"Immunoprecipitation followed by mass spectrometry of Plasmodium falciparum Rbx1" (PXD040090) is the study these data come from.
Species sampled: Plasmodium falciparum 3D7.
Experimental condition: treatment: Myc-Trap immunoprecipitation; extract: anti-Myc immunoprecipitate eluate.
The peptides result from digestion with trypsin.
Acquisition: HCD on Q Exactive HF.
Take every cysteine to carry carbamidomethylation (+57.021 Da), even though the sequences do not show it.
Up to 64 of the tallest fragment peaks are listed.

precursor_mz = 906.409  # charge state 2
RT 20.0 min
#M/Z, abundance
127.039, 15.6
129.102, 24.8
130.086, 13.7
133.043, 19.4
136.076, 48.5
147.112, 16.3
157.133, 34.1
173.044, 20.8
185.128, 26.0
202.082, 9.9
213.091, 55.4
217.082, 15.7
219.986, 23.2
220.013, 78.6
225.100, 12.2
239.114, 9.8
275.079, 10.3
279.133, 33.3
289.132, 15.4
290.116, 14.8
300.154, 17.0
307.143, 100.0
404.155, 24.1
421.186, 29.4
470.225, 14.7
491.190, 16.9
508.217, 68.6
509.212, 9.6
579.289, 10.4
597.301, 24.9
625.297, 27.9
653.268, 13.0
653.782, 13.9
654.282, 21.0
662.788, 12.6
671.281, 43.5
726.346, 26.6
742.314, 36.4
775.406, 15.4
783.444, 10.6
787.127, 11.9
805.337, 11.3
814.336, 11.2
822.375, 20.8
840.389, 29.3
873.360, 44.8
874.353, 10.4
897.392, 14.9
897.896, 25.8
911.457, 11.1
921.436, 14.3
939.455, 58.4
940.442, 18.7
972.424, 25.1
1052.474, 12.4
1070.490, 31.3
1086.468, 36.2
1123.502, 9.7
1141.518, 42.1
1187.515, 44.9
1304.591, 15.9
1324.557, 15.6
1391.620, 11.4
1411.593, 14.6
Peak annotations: 129.102 [y1-H2O], 130.086 [y1-NH3], 133.043 [imm(C(cam))], 136.076 [imm(Y)], 147.112 [y1], 157.133 [a2], 185.128 [b2], 202.082 [int(SN)], 217.082 [int(DT)], 239.114 [int(HT)], 275.079 [int(NC)], 289.132 [y2-H2O], 290.116 [y2-NH3], 300.154 [b3], 307.143 [y2], 404.155 [y3-NH3], 421.186 [y3], 470.225 [b9^2], 491.190 [y4-NH3], 508.217 [y4], 597.301 [a6], 625.297 [b6], 653.268 [y5-H2O], 653.782 [y11-H2O^2], 654.282 [y11-NH3^2], 662.788 [y11^2], 671.281 [y5], 726.346 [b7], 742.314 [y6], 805.337 [y14-H2O^2], 814.336 [y14^2], 822.375 [b8-H2O], 840.389 [b8], 873.360 [y7], 897.392 [precursor-H2O^2], 897.896 [precursor-NH3^2], 911.457 [a9], 921.436 [b9-H2O], 939.455 [b9], 972.424 [y8], 1052.474 [b10-H2O], 1070.490 [b10], 1086.468 [y9], 1123.502 [b11-H2O], 1141.518 [b11], 1187.515 [y10], 1304.591 [b12], 1324.557 [y11], 1391.620 [b13], 1411.593 [y12]
Suggested sequence: ALDTSHTNVMAYSNCK - secure, 99%
Chemical formula: C74H118N22O27S2 | Theoretical neutral mass: 1810.7978 Da | Cleavages seen: 14 of 15 | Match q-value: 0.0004 | Protein: L-lactate dehydrogenase (PF3D7_1324900, Q76NM3) | Position in protein: 45-60 | Protein's organism: Plasmodium falciparum | Stretches of unproven order: A1-L2